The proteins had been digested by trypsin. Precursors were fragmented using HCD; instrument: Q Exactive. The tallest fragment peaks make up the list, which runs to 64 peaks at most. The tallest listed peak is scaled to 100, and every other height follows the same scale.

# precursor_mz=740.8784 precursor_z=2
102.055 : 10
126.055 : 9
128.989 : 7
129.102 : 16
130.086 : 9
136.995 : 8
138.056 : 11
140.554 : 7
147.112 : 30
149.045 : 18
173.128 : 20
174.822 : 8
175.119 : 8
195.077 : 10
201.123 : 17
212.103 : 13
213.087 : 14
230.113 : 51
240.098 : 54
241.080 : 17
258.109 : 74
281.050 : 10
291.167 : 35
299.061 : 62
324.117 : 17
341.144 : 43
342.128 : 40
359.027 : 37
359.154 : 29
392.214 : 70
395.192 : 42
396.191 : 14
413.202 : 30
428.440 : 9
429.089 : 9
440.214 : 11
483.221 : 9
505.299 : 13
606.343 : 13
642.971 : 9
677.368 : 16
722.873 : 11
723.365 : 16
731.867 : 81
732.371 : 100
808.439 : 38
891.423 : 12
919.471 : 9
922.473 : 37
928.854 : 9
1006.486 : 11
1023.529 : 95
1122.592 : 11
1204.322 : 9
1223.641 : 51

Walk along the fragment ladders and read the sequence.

Precursor (2+) at m/z 740.8784: neutral mass 1479.742 Da.

Stepping through the y ions from the C-terminus, beginning from water plus a proton (19.018):
y1 147.112: +128.094 = K
y3 291.167: +144.055 = a gap, perhaps G + S
y4 392.214: +101.047 = T
y5 505.299: +113.085 = L/I
y6 606.343: +101.044 = T
y8 808.439: +202.096 = a gap, perhaps A + M, or T + T
y9 922.473: +114.034 = N
y10 1023.529: +101.056 = T
y11 1122.592: +99.063 = V
y12 1223.641: +101.049 = T
Step from the last y ion to MH+: 257.11 = a gap, perhaps A + W, or E + Q

b-ion ladder, read starting at the N-terminus, from a single proton (1.007):
b2 258.109: +257.102 = a gap, perhaps A + W, or C(+57.02) + P, or E + Q
b3 359.154: +101.045 = T

What the steps support is (257.102 Da)TVTN(202.096 Da)TLT(144.055 Da)K; they leave the rest open. Any L could be I.

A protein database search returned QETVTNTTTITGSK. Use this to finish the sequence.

Gap 257.102 -> QE (257.101)
Gap 202.096 -> TT (202.095)
Gap 144.055 -> GS (144.053)
The whole peptide comes to 1479.742 Da, against 1479.742 measured.

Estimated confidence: 99%
Fragment assignments: 147.112: y1, 291.167: y3, 392.214: y4, 505.299: y5, 606.343: y6, 808.439: y8, 922.473: y9, 1023.529: y10, 1122.592: y11, 1223.641: y12, 258.109: b2, 359.154: b3, 129.102: y1-H2O, 130.086: y1-NH3, 1006.486: y10-NH3, 240.098: b2-H2O, 241.080: b2-NH3, 341.144: b3-H2O, 342.128: b3-NH3, 440.214: b4-H2O, 230.113: a2, 731.867: parent-H2O++, 732.371: parent-NH3++, 173.128: TV-CO internal, 201.123: TV internal, 102.055: imm(E)